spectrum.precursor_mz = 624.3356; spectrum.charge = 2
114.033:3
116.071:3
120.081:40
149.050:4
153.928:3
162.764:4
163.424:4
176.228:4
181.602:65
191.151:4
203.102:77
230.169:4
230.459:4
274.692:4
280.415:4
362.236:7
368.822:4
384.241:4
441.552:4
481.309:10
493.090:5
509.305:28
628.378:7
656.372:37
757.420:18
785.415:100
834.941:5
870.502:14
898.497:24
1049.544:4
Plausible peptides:
1) [+304.2071]-GFFELFPS [0.98]
Modifications: a TMTpro tag on the N-terminus
Formula: C56[13C]7H87N9[15N]2O15
Calculated mass: 1246.6559 Da
Mass error: +0.6 ppm
Order not shown by the fragments: P7-S8
Interpreted peaks: 120.08 immonium F; 203.10 y2; 362.24 b1; 481.31 a2; 509.31 b2; 628.38 a3; 656.37 b3; 757.42 a4; 785.42 b4; 870.50 a5; 898.50 b5

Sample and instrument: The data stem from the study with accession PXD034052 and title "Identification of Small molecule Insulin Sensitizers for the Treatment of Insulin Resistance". The sample analysed here came from Mus musculus. Conditions of this sample: multiplex: pooled TMTpro-16plex channels of mixed experimental conditions. Digestion protease: trypsin. Fragmentation: HCD; instrument: Orbitrap Eclipse.